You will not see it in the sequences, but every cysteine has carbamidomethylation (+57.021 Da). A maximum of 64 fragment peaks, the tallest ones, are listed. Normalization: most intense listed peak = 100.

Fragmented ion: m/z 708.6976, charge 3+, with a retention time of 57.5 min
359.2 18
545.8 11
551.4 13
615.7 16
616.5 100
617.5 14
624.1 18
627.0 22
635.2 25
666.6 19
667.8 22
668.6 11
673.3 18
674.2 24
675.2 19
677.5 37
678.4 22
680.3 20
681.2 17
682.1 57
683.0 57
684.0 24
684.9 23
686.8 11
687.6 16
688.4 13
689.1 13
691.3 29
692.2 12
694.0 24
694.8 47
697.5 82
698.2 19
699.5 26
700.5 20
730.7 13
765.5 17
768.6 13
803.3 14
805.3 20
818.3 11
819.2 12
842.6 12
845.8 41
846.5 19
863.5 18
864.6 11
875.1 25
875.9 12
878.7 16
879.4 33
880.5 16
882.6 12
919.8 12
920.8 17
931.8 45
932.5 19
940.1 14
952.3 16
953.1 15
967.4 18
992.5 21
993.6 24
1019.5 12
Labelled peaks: 551.4 = y4; 765.5 = y6 +VD; 879.4 = y7 +N; 992.5 = y8 +L; 882.6 = y15^2; 1019.5 = b9; 680.3 = b12^2 +ILN; 880.5 = y7 iso1
Best hit: [+43.0058]-GFLKDCPTGILNVDEFKK 35%

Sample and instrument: The analysed material came from Mus musculus. Digestion enzyme: trypsin. MS instrument: Orbitrap Fusion ETD | fragmentation: CID. Fragments were measured at unit resolution, so match them within 0.5 m/z.